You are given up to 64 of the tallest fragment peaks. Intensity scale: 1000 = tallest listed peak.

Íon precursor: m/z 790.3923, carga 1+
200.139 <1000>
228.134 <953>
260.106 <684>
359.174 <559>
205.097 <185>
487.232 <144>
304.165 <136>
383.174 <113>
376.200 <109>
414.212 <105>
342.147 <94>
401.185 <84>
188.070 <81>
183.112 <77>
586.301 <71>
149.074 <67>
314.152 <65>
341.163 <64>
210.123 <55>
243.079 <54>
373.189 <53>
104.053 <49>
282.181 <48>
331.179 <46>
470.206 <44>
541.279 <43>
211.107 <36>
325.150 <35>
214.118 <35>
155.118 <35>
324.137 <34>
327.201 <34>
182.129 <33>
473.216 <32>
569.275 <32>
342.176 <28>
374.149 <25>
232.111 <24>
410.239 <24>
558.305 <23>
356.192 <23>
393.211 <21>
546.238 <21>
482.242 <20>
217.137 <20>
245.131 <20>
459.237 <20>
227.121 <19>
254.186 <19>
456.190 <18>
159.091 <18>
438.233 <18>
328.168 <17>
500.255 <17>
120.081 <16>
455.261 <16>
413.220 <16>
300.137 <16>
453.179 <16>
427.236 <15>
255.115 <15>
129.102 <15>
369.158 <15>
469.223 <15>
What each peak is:
y1	205.097
b3	228.134
b4	359.174
b5	473.216
b6	586.301
y3-H2O	414.212
y4-NH3	546.238
b4-H2O	341.163
b5-NH3	456.190
b6-NH3	569.275
a3	200.139
a4	331.179
a6	558.305
int LM-CO	217.137
int LM	245.131
immonium M	104.053
immonium W	159.091
Peptide: GGLMNIW (prob. 75%)

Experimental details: Organism(s): Homo sapiens. Sample conditions: strain: C8166; material: T cell line cells; treatment: uninfected; extract: HLA class I-bound peptides (W6/32 immunoprecipitation). Undigested sample; no protease applied. Run on Orbitrap Fusion Lumos.